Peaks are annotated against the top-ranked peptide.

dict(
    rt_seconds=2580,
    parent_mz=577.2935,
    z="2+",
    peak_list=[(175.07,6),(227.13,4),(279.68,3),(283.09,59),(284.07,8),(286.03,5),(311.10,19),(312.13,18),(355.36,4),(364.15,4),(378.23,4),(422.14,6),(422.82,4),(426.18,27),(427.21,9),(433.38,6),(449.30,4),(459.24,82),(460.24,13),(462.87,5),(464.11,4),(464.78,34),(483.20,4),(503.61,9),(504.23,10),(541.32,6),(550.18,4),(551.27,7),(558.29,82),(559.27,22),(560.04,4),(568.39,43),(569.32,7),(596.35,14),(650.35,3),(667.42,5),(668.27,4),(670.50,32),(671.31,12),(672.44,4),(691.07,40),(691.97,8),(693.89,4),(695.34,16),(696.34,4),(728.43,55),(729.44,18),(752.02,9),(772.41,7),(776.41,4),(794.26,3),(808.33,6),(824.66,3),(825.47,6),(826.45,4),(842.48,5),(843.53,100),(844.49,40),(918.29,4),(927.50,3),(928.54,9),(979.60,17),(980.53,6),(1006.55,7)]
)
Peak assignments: 175.07 = y1; 459.24 = y3; 558.29 = y4; 279.68 = y4 2+; 728.43 = y6; 843.53 = y7; 1006.55 = y8; 504.23 = y8 2+; 311.10 = b2; 426.18 = b3; 483.20 = b4; 596.35 = b5; 695.34 = b6; 842.48 = b7; 979.60 = b8; 541.32 = y4-NH3; 825.47 = y7-H2O; 283.09 = a2; 568.39 = precursor-H2O 2+; 427.21 = b3 isotope; 460.24 = y3 isotope; 559.27 = y4 isotope; 696.34 = b6 isotope; 729.44 = y6 isotope; 844.49 = y7 isotope; 980.53 = b8 isotope
Proposed peptides: {"FYDGLVFHR": 0.99}
PTMs: none; Formula: C56H76N14O13; Calculated monoisotopic mass: 1152.5716 Da; Order taken from the database: none

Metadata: The origin of the sample is Cutibacterium granulosum DSM 20700. Proteolytic enzyme: trypsin. These are CID spectra acquired on Orbitrap Fusion Lumos. Fragment masses are of low resolution, good to about 0.5 m/z.